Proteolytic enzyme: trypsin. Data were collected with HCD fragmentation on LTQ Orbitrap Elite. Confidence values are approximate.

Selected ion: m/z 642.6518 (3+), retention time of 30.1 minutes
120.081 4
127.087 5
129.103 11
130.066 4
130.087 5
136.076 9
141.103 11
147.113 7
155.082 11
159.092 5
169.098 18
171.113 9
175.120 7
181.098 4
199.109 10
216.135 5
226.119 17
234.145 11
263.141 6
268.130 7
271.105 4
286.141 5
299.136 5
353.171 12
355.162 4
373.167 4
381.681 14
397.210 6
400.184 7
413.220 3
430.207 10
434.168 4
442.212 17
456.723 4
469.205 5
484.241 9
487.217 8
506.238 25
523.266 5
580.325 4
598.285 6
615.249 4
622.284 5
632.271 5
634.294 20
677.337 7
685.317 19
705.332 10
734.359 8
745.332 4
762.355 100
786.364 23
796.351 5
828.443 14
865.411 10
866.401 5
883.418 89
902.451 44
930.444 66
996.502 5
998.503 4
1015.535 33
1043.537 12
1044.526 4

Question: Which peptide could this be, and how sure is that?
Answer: RFSDQAGPAIPTSNSYSK
Estimated probability: 0.99

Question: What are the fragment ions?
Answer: 120.081 immonium F, 127.087 int GP-CO, 129.103 y1-H2O, 130.087 y1-NH3, 136.076 immonium Y, 141.103 int PA-CO, 147.113 y1, 155.082 int GP, 169.098 int PA, 199.109 y3²⁺, 216.135 y2-H2O, 226.119 int AGP, 234.145 y2, 268.130 int PTS-H2O, 286.141 int PTS, 353.171 b6²⁺, 373.167 b7-NH3²⁺, 381.681 b7²⁺, 397.210 y3, 400.184 int PTSN, 430.207 b8²⁺, 442.212 y8²⁺, 456.723 b9-H2O²⁺, 484.241 y4, 487.217 int PTSNS, 506.238 b4, 598.285 y5, 634.294 b5, 677.337 a6, 685.317 y6, 705.332 b6, 734.359 a7, 745.332 b7-NH3, 762.355 b7, 786.364 y7, 865.411 y8-H2O, 883.418 y8, 902.451 a9, 930.444 b9, 996.502 y9, 1015.535 a10, 1043.537 b10

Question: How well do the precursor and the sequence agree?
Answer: theoretical_mz=642.6499; error=+2.9 ppm.

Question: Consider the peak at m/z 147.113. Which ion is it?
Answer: The peak at m/z 147.113 comes from y1, that is, the last residue (K), charge 1+.

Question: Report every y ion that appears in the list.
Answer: y1, y2, y3, y4, y5, y6, y7, y8 and y9.